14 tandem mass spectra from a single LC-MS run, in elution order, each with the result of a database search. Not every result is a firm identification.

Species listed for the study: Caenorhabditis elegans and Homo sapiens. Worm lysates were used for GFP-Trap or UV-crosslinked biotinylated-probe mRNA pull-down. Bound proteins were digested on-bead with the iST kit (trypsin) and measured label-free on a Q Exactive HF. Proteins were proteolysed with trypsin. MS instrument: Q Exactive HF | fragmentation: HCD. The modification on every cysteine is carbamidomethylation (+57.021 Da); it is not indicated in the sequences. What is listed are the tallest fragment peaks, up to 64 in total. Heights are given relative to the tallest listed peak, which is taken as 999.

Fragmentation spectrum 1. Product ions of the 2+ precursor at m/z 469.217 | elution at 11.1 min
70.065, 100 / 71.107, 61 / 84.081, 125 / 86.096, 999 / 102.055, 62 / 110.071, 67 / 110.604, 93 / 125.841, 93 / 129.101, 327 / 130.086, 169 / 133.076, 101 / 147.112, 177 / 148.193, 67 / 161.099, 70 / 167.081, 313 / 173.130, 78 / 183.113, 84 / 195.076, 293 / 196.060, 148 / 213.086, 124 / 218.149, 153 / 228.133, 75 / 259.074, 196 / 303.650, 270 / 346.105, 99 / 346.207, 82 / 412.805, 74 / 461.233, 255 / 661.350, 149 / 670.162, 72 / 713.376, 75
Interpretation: EM[Oxidation]SIDQAK
Confidence: confident, 99%
Organism: Homo sapiens
Order not shown by the fragments: E1-M2, S3-I4
Labelled peaks: {"86.096": "imm(L/I)", "129.101": "y1-H2O", "461.233": "y4", "259.074": "b2-H2O", "147.112": "y1", "130.086": "y1-NH3", "218.149": "y2", "661.350": "y6", "84.081": "imm(K-NH3)", "213.086": "b2-CH4SO", "346.105": "b3-H2O", "346.207": "y3", "102.055": "a1"}

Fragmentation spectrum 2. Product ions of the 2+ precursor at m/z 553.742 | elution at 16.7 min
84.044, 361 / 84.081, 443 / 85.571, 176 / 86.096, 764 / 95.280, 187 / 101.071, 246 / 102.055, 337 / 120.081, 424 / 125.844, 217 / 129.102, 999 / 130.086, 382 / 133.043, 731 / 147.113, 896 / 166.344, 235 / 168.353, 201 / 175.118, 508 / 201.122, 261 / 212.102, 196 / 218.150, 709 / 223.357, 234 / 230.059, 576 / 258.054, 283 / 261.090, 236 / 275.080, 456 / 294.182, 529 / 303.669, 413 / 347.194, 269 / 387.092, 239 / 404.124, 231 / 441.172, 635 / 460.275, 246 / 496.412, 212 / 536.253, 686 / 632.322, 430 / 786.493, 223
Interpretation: CNEAGDIEAK
Confidence: confident, 99%
Organism: Homo sapiens
Order not shown by the fragments: C1-N2, G5-D6
Labelled peaks: {"129.102": "y1-H2O", "147.113": "y1", "86.096": "imm(L/I)", "133.043": "a1", "218.150": "y2", "275.080": "b2", "84.081": "imm(K-NH3)", "632.322": "y6", "130.086": "y1-NH3", "84.044": "imm(E-H2O)", "102.055": "imm(E)", "258.054": "b2-NH3", "347.194": "y3", "201.122": "y2-NH3", "460.275": "y4", "387.092": "b3-NH3", "404.124": "b3"}

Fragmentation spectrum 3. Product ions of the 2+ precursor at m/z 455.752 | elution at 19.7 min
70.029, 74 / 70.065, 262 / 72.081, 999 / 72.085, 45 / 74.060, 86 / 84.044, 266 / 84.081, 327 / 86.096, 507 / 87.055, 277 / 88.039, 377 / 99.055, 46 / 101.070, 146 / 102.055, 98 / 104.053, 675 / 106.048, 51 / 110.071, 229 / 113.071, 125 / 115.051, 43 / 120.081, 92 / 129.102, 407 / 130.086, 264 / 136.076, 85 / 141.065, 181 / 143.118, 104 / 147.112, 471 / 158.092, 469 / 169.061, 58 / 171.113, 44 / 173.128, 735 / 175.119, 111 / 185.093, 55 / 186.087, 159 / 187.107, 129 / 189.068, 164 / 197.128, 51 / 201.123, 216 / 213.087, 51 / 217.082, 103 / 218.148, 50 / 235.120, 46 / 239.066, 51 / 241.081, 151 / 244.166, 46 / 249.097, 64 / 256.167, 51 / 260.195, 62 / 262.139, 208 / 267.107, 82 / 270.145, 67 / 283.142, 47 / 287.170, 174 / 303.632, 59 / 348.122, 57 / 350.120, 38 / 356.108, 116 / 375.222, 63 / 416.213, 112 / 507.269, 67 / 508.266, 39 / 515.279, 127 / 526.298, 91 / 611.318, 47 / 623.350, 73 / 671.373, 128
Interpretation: SLSPHELK
Confidence: confident, 99%
Organism: Homo sapiens
Order not shown by the fragments: S1-L2, H5-E6
Labelled peaks: {"173.128": "a2", "86.096": "imm(L/I)", "147.112": "y1", "129.102": "y1-H2O", "84.081": "imm(K-NH3)", "84.044": "imm(E-H2O)", "130.086": "y1-NH3", "70.065": "imm(P)", "110.071": "imm(H)", "201.123": "b2", "102.055": "imm(E)", "526.298": "y4", "623.350": "y5", "270.145": "b3-H2O", "260.195": "y2"}

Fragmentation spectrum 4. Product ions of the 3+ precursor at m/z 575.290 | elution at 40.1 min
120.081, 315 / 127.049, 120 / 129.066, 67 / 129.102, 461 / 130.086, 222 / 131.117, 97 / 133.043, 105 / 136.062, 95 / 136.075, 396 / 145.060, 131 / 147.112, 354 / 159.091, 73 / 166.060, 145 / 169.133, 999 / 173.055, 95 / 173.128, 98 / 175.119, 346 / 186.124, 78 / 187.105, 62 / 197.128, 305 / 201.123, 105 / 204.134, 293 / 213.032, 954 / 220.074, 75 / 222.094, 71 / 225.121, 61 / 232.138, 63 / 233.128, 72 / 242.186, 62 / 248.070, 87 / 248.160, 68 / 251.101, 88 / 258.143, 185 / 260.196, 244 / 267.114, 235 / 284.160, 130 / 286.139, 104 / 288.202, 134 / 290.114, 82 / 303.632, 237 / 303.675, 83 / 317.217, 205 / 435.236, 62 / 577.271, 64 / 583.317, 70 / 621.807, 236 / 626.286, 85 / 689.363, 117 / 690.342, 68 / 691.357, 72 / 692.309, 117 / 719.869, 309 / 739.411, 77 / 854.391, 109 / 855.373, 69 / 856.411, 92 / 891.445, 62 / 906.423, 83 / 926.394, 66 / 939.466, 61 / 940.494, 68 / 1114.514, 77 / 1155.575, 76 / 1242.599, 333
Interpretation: DGIPVSSEAERHELGK
Confidence: confident, 99%
Organism: Homo sapiens
Order not shown by the fragments: D1-G2, P4-V5, S7-A9, H12-E13
Labelled peaks: {"129.102": "y1-H2O", "147.112": "y1", "1242.599": "y11", "719.869": "y13++", "204.134": "y2", "621.807": "y11++", "130.086": "y1-NH3", "317.217": "y3", "258.143": "a3", "145.060": "a2", "284.160": "internal PVS", "286.139": "b3", "173.055": "b2", "856.411": "b9", "186.124": "y2-H2O", "739.411": "y6", "1155.575": "y10", "583.317": "y5", "187.105": "y2-NH3"}

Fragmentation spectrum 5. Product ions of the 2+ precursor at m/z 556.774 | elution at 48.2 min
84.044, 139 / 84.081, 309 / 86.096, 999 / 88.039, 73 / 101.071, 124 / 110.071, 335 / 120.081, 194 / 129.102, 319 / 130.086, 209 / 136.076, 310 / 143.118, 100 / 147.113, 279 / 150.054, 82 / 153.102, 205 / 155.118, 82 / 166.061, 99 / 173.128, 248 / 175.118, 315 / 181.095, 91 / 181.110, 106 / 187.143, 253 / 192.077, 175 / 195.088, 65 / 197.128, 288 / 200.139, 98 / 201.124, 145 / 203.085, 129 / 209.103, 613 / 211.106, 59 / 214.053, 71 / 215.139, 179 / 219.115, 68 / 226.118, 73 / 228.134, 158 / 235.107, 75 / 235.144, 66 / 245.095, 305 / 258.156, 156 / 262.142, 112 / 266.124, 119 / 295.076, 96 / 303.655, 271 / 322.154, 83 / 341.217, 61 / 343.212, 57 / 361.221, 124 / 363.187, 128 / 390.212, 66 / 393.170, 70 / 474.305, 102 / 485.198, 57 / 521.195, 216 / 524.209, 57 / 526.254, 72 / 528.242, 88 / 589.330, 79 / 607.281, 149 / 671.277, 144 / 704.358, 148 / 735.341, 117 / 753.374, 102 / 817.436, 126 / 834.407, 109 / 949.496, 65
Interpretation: ITVQFSDM[Oxidation]R
Confidence: confident, 99%
Order not shown by the fragments: I1-T2, V3-Q4, S6-D7
Labelled peaks: {"86.096": "imm(L/I)", "175.118": "y1", "197.128": "b2-H2O", "187.143": "a2", "120.081": "imm(F)", "215.139": "b2", "258.156": "y2-CH4SO", "607.281": "y5-CH4SO", "671.277": "y5", "84.044": "imm(Q-NH3)", "101.071": "imm(Q)", "735.341": "y6-CH4SO", "834.407": "y7-CH4SO", "322.154": "y2", "589.330": "b5", "88.039": "imm(D)", "524.209": "y4"}

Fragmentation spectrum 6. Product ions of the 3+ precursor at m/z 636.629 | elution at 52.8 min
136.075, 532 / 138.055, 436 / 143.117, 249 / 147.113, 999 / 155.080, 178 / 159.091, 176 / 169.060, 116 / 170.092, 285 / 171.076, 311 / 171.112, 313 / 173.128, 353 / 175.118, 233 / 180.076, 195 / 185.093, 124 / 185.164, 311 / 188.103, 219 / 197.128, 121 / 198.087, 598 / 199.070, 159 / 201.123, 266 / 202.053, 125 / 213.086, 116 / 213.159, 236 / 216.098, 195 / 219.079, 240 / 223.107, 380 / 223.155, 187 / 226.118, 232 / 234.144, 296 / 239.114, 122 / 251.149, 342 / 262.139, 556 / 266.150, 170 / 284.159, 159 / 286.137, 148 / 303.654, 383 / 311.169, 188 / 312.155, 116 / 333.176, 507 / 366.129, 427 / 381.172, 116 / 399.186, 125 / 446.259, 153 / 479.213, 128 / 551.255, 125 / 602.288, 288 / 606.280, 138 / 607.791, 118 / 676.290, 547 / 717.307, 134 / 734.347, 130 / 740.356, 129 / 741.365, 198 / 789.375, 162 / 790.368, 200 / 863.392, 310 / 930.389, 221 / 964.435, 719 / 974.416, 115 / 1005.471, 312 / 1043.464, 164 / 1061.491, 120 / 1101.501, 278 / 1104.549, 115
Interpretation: QSISYDLHTEQCIADK
Confidence: confident, 99%
Organism: Homo sapiens
Order not shown by the fragments: Q1-S2, S4-D6
Labelled peaks: {"147.113": "y1", "964.435": "y8", "198.087": "b2-H2O", "262.139": "y2", "676.290": "b6-H2O", "136.075": "imm(Y)", "333.176": "y3", "366.129": "internal SYD", "303.654": "y5++", "173.128": "internal SI-CO", "251.149": "internal LH", "863.392": "y7", "1101.501": "y9", "201.123": "internal SI", "188.103": "a2", "790.368": "y13++", "216.098": "b2", "311.169": "b3-H2O", "223.155": "internal LH-CO", "789.375": "b7-H2O", "199.070": "b2-NH3", "446.259": "y4", "606.280": "y5", "734.347": "y6", "479.213": "internal ISYD", "399.186": "b4-NH3", "551.255": "y9++", "239.114": "internal HT", "607.791": "y10++", "312.155": "b3-NH3"}

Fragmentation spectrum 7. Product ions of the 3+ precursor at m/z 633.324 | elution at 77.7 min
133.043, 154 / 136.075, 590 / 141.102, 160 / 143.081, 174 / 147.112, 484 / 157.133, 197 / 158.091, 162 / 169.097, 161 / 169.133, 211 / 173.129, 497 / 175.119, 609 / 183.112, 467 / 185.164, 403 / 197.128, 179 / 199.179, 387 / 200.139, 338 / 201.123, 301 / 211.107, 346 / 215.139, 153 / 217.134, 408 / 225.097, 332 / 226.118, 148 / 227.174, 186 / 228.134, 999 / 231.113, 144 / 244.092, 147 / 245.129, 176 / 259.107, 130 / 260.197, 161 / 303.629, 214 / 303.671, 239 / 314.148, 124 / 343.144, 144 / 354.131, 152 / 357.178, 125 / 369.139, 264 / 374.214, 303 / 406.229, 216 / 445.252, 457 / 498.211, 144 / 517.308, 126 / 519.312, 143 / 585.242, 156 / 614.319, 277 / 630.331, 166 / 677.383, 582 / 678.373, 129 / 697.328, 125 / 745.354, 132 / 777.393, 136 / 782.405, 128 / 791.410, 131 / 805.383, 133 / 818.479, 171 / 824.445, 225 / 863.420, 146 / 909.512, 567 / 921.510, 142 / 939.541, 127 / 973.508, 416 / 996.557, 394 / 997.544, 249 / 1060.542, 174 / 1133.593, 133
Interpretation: LNLSCIHSPVVNELM[Oxidation]R
Confidence: probable, 90%
Organism: Homo sapiens
Order not shown by the fragments: L1-N2, L3-H7, P9-V10, V11-M15
Labelled peaks: {"228.134": "b2", "175.119": "y1", "909.512": "y8-CH4SO", "973.508": "y8", "211.107": "b2-NH3", "200.139": "a2", "614.319": "y5-CH4SO", "1060.542": "y9", "158.091": "y1-NH3", "133.043": "imm(C(cam))", "777.393": "y6"}

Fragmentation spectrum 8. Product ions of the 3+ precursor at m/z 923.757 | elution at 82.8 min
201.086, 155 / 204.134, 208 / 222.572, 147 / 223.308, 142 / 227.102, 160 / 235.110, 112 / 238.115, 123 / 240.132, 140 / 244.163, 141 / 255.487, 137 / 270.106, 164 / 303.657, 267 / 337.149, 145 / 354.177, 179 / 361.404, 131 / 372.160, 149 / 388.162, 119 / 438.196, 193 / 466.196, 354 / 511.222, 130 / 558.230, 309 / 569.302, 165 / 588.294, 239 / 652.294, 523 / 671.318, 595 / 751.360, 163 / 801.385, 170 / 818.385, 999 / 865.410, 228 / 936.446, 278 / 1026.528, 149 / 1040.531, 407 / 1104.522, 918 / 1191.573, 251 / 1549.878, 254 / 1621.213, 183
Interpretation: DASFHIFPSTSTAESSPAANVSVM[Oxidation]DGK
Confidence: probable, 90%
Organism: Homo sapiens
Order not shown by the fragments: D1-H5, P8-S15, P17-A18, S22-V23, M24-D25, G26-K27
Labelled peaks: {"818.385": "b7", "1104.522": "y11", "671.318": "b6", "652.294": "y6", "1040.531": "y11-CH4SO", "466.196": "y4", "558.230": "b5", "936.446": "y9", "1191.573": "y12", "865.410": "y8", "204.134": "y2", "354.177": "internal PAAN", "751.360": "y7", "201.086": "internal AE", "240.132": "internal PAA"}

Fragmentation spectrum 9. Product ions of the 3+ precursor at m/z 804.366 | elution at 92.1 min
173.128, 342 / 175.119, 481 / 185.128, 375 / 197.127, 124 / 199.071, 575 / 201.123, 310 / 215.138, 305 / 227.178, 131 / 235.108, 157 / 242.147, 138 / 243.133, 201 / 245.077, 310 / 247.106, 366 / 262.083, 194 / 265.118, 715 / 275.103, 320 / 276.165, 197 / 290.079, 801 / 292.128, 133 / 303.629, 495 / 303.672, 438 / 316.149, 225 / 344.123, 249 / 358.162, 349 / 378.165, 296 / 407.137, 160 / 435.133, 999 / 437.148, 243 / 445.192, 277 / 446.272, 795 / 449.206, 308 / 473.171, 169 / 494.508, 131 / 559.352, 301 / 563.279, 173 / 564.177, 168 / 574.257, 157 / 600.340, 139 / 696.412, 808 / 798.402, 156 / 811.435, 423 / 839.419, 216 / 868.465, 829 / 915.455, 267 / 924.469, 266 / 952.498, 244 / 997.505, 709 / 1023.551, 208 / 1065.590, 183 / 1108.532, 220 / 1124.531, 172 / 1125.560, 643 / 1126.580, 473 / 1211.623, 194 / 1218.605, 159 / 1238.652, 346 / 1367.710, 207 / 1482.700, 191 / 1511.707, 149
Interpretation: EYCEFSLDELQEGDHIGLTR
Confidence: confident, 99%
Organism: Homo sapiens
Order not shown by the fragments: E1-E4, F5-S6, G17-L18
Labelled peaks: {"435.133": "b3-H2O", "868.465": "y8", "696.412": "y6", "290.079": "internal CE", "446.272": "y4", "265.118": "a2", "997.505": "y9", "1125.560": "y10", "175.119": "y1", "811.435": "y7", "358.162": "internal LDE", "1238.652": "y11", "173.128": "internal SL-CO", "275.103": "b2-H2O", "245.077": "internal DE", "201.123": "internal SL", "215.138": "internal LT", "559.352": "y5", "445.192": "internal SLDE", "915.455": "y16++", "437.148": "internal CEF", "316.149": "internal SLD", "1108.532": "y10-NH3", "1367.710": "y12", "243.133": "internal EL", "276.165": "y2", "262.083": "internal CE-CO", "1482.700": "y13", "563.279": "y10++", "564.177": "b4-H2O", "235.108": "internal FS", "798.402": "y14++", "242.147": "internal LQ", "197.127": "internal LT-H2O"}

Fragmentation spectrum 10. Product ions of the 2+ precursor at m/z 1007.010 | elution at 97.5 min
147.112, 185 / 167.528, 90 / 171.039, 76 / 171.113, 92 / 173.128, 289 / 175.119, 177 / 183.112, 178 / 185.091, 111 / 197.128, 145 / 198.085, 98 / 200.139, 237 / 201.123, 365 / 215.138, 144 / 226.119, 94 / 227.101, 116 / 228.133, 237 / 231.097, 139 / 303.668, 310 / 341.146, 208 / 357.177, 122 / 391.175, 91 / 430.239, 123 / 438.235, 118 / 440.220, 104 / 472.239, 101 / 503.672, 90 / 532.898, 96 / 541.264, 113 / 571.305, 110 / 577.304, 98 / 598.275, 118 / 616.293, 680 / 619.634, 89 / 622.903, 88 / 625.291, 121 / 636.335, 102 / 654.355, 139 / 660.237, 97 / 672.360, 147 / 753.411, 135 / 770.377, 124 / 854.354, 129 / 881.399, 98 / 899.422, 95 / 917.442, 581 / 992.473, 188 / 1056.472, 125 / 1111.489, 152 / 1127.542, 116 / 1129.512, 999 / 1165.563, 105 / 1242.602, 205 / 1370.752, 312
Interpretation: TVLTAADVLPDGPFPQDEK
Confidence: probable, 90%
Organism: Homo sapiens
Order not shown by the fragments: T1-V2, L3-D7, P10-D11, G12-F14, P15-Q16, D17-E18
Labelled peaks: {"1129.512": "y10", "616.293": "y5", "917.442": "y8", "201.123": "b2", "173.128": "a2", "341.146": "internal PQD", "1242.602": "y11", "147.112": "y1", "183.112": "b2-H2O", "1111.489": "y10-H2O", "672.360": "b7", "197.128": "internal LT-H2O", "215.138": "internal LT", "654.355": "b7-H2O", "753.411": "b8-H2O", "357.177": "internal AADV", "598.275": "y5-H2O", "899.422": "y8-H2O", "226.119": "internal PQ", "391.175": "y3"}

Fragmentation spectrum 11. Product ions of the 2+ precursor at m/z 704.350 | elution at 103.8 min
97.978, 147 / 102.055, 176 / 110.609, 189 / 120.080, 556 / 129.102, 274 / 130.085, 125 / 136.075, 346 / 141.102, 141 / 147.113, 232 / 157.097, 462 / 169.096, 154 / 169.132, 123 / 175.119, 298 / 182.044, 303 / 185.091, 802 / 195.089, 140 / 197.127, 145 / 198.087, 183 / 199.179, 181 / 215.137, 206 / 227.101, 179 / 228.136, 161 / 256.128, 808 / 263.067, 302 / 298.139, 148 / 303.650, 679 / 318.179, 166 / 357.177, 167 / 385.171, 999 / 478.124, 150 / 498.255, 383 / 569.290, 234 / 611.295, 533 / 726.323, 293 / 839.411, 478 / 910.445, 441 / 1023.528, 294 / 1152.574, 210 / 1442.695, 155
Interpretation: SAPEIVFWTDSR
Confidence: likely, 80%
Next best: none of these (unlikely, 20%)
Labelled peaks: {"385.171": "b4", "256.128": "b3", "120.080": "imm(F)", "910.445": "y7", "498.255": "b5", "175.119": "y1", "1023.528": "y8", "1152.574": "y9", "102.055": "imm(E)", "357.177": "a4", "228.136": "a3", "298.139": "internal APE"}

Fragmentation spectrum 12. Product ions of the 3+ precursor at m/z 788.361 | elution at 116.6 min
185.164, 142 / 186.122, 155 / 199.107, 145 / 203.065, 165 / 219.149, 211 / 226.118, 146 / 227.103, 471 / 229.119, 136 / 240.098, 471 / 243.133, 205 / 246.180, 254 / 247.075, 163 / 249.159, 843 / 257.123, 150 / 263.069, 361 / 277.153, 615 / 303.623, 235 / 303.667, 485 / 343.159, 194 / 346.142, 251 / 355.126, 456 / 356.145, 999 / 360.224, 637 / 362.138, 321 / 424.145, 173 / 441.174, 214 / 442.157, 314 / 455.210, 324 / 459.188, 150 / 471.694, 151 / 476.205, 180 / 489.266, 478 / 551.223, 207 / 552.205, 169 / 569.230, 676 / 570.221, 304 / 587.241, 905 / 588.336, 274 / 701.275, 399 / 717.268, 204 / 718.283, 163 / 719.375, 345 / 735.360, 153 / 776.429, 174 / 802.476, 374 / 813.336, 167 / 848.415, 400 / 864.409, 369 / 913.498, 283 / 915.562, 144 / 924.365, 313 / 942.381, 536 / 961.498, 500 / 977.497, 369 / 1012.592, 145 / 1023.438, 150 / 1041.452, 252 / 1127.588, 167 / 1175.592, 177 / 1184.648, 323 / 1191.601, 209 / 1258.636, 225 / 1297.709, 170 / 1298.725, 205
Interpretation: QQDSQPEEVM[Oxidation]DVLEMVENVK
Confidence: likely, 80%
Next best: QQDSQPEEVMDVLEM[Oxidation]VENVK (unlikely, 20%)
Same sequence; the site is what is uncertain.
Organism: Homo sapiens
Labelled peaks (best match): {"356.145": "internal PEE", "587.241": "b5", "569.230": "b5-H2O", "360.224": "y3", "942.381": "b8", "961.498": "y8", "489.266": "y4", "227.103": "internal PE", "240.098": "b2-NH3", "355.126": "b3-NH3", "848.415": "y7", "263.069": "internal M[Oxidation]D", "719.375": "y6", "455.210": "internal PEEV", "362.138": "internal VM[Oxidation]D", "442.157": "b4-NH3", "924.365": "b8-H2O", "570.221": "b5-NH3", "588.336": "y5", "246.180": "y2", "1041.452": "b9", "1258.636": "y11-CH4SO", "441.174": "b4-H2O", "243.133": "internal LE", "343.159": "internal VEN", "1175.592": "y10", "813.336": "b7", "203.065": "internal DS", "257.123": "b2", "459.188": "b4", "1023.438": "b9-H2O", "226.118": "internal QP", "199.107": "internal PE-CO", "229.119": "internal EV"}

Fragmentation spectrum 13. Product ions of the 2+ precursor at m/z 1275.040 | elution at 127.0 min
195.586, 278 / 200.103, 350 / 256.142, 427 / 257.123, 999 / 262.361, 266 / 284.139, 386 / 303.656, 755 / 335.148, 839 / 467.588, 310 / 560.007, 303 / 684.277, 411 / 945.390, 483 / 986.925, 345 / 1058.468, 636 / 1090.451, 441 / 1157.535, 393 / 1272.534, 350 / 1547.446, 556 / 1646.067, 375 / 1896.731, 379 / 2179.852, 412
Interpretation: AQGLPWSCTM[Oxidation]EDVLNFFSDCR
Confidence: probable, 90%
Organism: Homo sapiens
Order not shown by the fragments: A1-Q2, P5-W6, S7-D12, N15-F16, F17-D19, C20-R21
Labelled peaks: {"257.123": "b3", "335.148": "y2", "1058.468": "y8", "945.390": "y7", "1090.451": "y17++", "256.142": "internal PW-CO", "2179.852": "y17", "684.277": "y5", "1157.535": "y9", "284.139": "internal PW", "1896.731": "y15", "200.103": "b2"}

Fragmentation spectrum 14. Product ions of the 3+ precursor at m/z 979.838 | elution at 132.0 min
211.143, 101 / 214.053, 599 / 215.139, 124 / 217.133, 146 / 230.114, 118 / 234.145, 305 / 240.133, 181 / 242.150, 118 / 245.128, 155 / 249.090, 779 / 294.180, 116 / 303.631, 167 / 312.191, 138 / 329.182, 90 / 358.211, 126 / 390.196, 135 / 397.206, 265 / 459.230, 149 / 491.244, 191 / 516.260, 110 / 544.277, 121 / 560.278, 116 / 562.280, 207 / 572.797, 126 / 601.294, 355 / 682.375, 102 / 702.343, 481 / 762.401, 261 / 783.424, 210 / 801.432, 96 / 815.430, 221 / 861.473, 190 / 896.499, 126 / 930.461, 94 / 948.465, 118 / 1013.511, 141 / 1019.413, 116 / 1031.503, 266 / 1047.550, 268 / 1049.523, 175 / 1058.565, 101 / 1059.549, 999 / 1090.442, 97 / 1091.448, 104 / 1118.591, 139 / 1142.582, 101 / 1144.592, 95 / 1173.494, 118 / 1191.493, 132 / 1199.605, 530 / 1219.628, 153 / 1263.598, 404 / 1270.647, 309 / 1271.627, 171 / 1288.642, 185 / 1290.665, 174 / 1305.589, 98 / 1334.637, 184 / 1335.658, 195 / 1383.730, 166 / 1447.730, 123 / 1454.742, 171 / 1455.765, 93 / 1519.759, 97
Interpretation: TM[Oxidation]PLTSTSLTIGSLALAGM[Oxidation]PFLTGFYSK
Confidence: confident, 99%
Organism: Homo sapiens
Order not shown by the fragments: T1-M2, P3-L4, S6-L9, I11-G12, S13-A15, G18-M19, P20-F21, S27-K28
Labelled peaks: {"1059.549": "y9", "249.090": "b2", "1199.605": "y11-CH4SO", "702.343": "y6", "1263.598": "y11", "601.294": "y5", "1270.647": "y12-CH4SO", "234.145": "y2", "1031.503": "b10-H2O", "397.206": "y3", "815.430": "y7", "1288.642": "b13-H2O", "1334.637": "y12", "1049.523": "b10", "1383.730": "y13-CH4SO", "245.128": "internal PF", "1219.628": "b12", "459.230": "b4", "217.133": "internal PF-CO", "312.191": "internal PLT", "358.211": "internal PFL", "215.139": "internal LT", "1447.730": "y13", "544.277": "y4", "948.465": "b9", "242.150": "internal LAG", "294.180": "internal PLT-H2O", "560.278": "b5", "211.143": "internal PL", "1142.582": "y10-CH4SO", "1144.592": "b11-H2O", "930.461": "b9-H2O", "329.182": "internal GSLA"}